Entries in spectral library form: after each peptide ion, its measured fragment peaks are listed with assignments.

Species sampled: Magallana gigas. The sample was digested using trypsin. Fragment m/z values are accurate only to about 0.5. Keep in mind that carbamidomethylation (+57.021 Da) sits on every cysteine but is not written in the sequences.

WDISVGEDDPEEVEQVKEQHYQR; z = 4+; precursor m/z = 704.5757
285.1,5;
302.2,8 = b2;
415.2,3 = b3;
417.2,3;
470.2,5;
485.2,3;
488.2,3;
515.2,2;
519.3,3;
583.4,8 = b5-18;
584.3,5;
600.4,14 = y14^3+;
601.3,7;
604.5,6;
605.3,3;
612.3,4;
629.4,4;
639.0,10 = y15^3+;
648.0,8;
650.2,2;
653.2,3;
672.6,5;
673.6,4;
677.2,11 = y16^3+;
678.1,4;
686.5,4;
687.4,5;
688.6,3;
691.4,4;
692.7,3;
693.5,3;
695.9,15;
714.0,6;
717.5,4;
720.2,3;
722.5,3 = y11^2+;
726.9,2;
733.1,4;
733.8,4;
739.3,100 = y18^3+;
755.1,3;
772.3,34 = y19^3+;
773.1,5;
795.2,3;
801.3,52 = y20^3+ or b14^2+;
802.1,10;
803.9,3;
832.6,4;
835.7,3;
838.8,37 = y21^3+ or b21^3+;
839.4,23;
840.1,3;
842.5,3;
877.2,2;
890.6,4;
900.1,16 = y14^2+;
901.0,10;
933.6,2;
946.3,3;
957.5,4 = y15^2+;
1015.1,10 = y16^2+;
1016.1,6;
1108.1,15 = y18^2+;
1109.0,10
Match probability: 99%

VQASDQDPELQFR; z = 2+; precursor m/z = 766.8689
299.2,13 = b3;
322.2,13 = y2;
450.2,32 = y3;
501.2,12 = b5;
563.3,14 = y4;
620.3,11;
629.2,10 = b6;
636.5,11;
644.3,11;
653.4,27 = y11^2+;
681.3,11;
684.4,12;
685.5,12;
717.5,18 = y12^2+;
722.3,11;
723.2,9;
726.5,14;
727.5,14;
731.7,10;
734.6,14;
737.3,13;
739.3,11;
740.1,13;
741.1,12;
742.1,17;
744.3,65 = b7;
745.4,30 = b7 iso1;
746.4,13;
748.4,37;
749.5,67;
750.4,14;
751.3,12;
752.6,15;
754.0,17;
754.9,28;
757.2,31;
757.8,52 = precursor-18^2+;
758.4,37;
789.4,100 = y6;
790.4,43 = y6 iso1;
797.4,12;
834.3,18;
849.2,11;
853.4,19;
904.4,49 = y7;
905.4,18 = y7 iso1;
910.6,12;
952.4,12 = b9-18;
970.2,10 = b9;
1032.4,30 = y8;
1033.4,17 = y8 iso1;
1083.5,18 = b10;
1084.4,10 = b10 iso1;
1147.5,19 = y9;
1211.5,19 = b11;
1234.5,31 = y10;
1235.5,16 = y10 iso1;
1241.5,14;
1242.5,10;
1248.4,22;
1249.4,13;
1288.5,11 = y11-17;
1305.5,74 = y11;
1306.5,38 = y11 iso1
Match probability: 99%

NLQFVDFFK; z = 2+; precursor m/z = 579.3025
200.1,18 = a2;
228.2,19 = b2;
256.3,9;
294.4,5 = y2;
304.3,7;
339.3,4 = b3-17;
356.3,25 = b3;
441.3,8 = y3;
456.9,8;
466.0,16 = y7^2+;
503.3,14 = b4;
509.4,6;
522.2,17;
522.9,8;
527.5,5;
550.5,5;
551.3,9;
553.1,8;
556.3,31 = y4;
557.3,8 = y4 iso1;
561.5,25;
562.4,10;
563.3,7;
564.5,13;
565.5,5;
567.0,6;
567.8,12;
570.3,28 = precursor-18^2+;
571.0,29;
602.4,12 = b5;
603.5,5 = b5 iso1;
610.2,6;
637.4,4 = y5-18;
655.4,25 = y5;
656.5,6 = y5 iso1;
658.1,5;
661.8,5;
663.0,11;
664.8,6;
666.5,4;
674.0,11;
678.7,7;
688.6,7;
691.3,5;
694.8,8;
698.6,7;
717.6,17;
718.6,36;
727.1,55;
732.8,7;
733.7,6;
776.1,4;
780.5,5;
783.5,7;
784.2,10;
802.5,84 = y6;
803.5,23 = y6 iso1;
894.6,5;
913.5,11 = y7-17;
930.5,100 = y7;
931.5,26 = y7 iso1;
1011.6,6 = b8;
1053.6,13;
1054.6,5
Match probability: 99%